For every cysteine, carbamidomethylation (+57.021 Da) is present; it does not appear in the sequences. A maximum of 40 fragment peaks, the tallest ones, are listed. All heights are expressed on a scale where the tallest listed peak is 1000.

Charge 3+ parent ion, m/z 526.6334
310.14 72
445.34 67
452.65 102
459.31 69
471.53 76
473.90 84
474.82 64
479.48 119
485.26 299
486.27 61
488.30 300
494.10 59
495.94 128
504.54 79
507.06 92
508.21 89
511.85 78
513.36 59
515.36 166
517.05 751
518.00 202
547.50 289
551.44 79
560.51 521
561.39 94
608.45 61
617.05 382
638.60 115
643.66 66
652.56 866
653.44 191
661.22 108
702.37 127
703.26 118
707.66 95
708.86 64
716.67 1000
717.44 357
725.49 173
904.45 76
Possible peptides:
1. RVNDRHVIEIAQK (good)
Error: -0.9 ppm
Bonds covered: 6 of 12
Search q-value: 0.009
Protein: 1-(5-phosphoribosyl)-5-[(5-phosphoribosylamino)methylideneamino] imidazole-4-carboxamide isomerase (hisA, O35006)
Residues: 63-75
Organism: Bacillus subtilis
Residues whose order the peaks leave open: R1-D4, R5-I8
Ion assignments:
- 716.67: b12++
- 652.56: b11++
- 560.51: b9++
- 617.05: b10++
- 485.26: b4+
- 547.50: y9++
- 495.94: b8++
- 702.37: y12-H2O++
- 707.66: b12-H2O++
- 551.44: b9-H2O++
- 459.31: y4+
- 486.27: b4+ iso1

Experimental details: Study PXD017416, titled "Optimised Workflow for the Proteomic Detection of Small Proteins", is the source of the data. Source species: Bacillus subtilis subsp. subtilis str. 168. Experimental condition: strain: 168 trp+; material: cells (intracellular proteins); extract: Lys-C digest; method: LTQ Orbitrap Elite, CID. Frag. method: CID. Fragments were measured at unit resolution, so match them within 0.5 m/z.